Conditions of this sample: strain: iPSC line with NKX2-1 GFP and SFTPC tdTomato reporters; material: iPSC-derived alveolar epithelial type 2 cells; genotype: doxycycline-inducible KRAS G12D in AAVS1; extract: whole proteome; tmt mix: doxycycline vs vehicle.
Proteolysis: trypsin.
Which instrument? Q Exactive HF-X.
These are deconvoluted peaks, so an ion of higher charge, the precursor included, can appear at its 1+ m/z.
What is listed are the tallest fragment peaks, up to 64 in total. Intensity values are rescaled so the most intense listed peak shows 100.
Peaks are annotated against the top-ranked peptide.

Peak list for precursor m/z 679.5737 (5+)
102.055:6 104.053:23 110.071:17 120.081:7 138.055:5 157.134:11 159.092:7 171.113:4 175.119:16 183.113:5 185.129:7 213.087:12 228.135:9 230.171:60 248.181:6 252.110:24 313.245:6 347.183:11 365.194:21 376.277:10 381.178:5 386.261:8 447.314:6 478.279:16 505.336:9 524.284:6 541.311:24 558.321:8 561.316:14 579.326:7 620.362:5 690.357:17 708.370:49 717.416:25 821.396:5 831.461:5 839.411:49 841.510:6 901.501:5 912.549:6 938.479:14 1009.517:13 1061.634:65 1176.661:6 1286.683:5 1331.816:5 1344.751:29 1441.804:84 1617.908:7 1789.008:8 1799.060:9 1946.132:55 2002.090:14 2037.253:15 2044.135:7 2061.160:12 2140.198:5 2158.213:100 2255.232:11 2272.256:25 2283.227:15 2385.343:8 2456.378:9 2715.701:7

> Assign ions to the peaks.
175.119 is y1 | 541.311 is y5 | 1061.634 is y7 | 1176.661 is y8 | 1344.751 is y10 | 1441.804 is y11 | 1799.060 is y12 | 1946.132 is y13 | 2061.160 is y14 | 2158.213 is y15 | 2272.256 is y16 | 2385.343 is y17 | 2456.378 is y18 | 252.110 is b2 | 365.194 is b3 | 478.279 is b4 | 579.326 is b5 | 708.370 is b6 | 839.411 is b7 | 938.479 is b8 | 1009.517 is b9 | 524.284 is y5-NH3 | 2044.135 is y14-NH3 | 2140.198 is y15-H2O | 2255.232 is y16-NH3 | 347.183 is b3-H2O | 561.316 is b5-H2O | 690.357 is b6-H2O | 821.396 is b7-H2O | 157.134 is int(AL-CO) | 171.113 is int(VA) | 185.129 is int(AL) | 213.087 is int(PD) | 228.135 is int(NL) | 381.178 is int(PPAD) | 505.336 is int(FK[TMT6plex]) | 620.362 is int(DFK[TMT6plex]) | 717.416 is int(PDFK[TMT6plex]) | 901.501 is int(PPADYK[TMT6plex]) | 102.055 is immonium E | 104.053 is immonium M | 110.071 is immonium H | 120.081 is immonium F | 230.171 is intact tag

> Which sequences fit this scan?
HNLITEMVALNPDFK[TMT6plex]PPADYK[TMT6plex]PPATR, 0.99